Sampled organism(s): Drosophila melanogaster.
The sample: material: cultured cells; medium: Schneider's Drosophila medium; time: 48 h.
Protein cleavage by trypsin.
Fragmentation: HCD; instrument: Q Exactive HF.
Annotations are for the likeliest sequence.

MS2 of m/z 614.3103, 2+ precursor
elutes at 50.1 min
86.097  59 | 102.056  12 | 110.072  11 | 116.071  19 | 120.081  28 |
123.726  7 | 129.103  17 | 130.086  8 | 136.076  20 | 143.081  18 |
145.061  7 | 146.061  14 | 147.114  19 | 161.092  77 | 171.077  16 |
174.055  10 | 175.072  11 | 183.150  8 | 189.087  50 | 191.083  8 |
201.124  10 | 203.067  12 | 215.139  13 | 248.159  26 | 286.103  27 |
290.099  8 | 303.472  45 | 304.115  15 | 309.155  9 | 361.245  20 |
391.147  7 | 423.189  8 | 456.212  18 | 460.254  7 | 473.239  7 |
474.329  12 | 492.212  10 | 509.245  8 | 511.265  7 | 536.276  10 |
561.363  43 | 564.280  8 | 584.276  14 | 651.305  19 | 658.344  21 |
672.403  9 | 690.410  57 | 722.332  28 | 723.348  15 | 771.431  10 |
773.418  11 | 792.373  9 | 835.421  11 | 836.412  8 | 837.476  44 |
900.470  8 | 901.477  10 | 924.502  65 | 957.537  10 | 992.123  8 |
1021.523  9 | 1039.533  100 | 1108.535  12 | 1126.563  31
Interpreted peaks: {"147.114": "y1", "248.159": "y2", "361.245": "y3", "474.329": "y4", "561.363": "y5", "690.410": "y6", "837.476": "y7", "924.502": "y8", "1039.533": "y9", "1126.563": "y10", "189.087": "b2", "304.115": "b3", "391.147": "b4", "129.103": "y1-18", "130.086": "y1-17", "672.403": "y6-18", "1021.523": "y9-18", "511.265": "y9-18^2", "171.077": "b2-18", "286.103": "b3-18", "161.092": "a2", "175.072": "internal-SD-28", "201.124": "internal-SL", "203.067": "internal-SD", "215.139": "internal-LT", "290.099": "internal-SDS", "86.097": "immonium L/I", "102.056": "immonium E", "120.081": "immonium F"}
Shortlist:
1) TSDSFESLLTK (firm, 99%)
Chemical formula: C53H86N12O21
Source protein: Cysteine protease (Atg4a, Q9VPW2)
Taxon: Drosophila melanogaster
Stretches of unproven order: none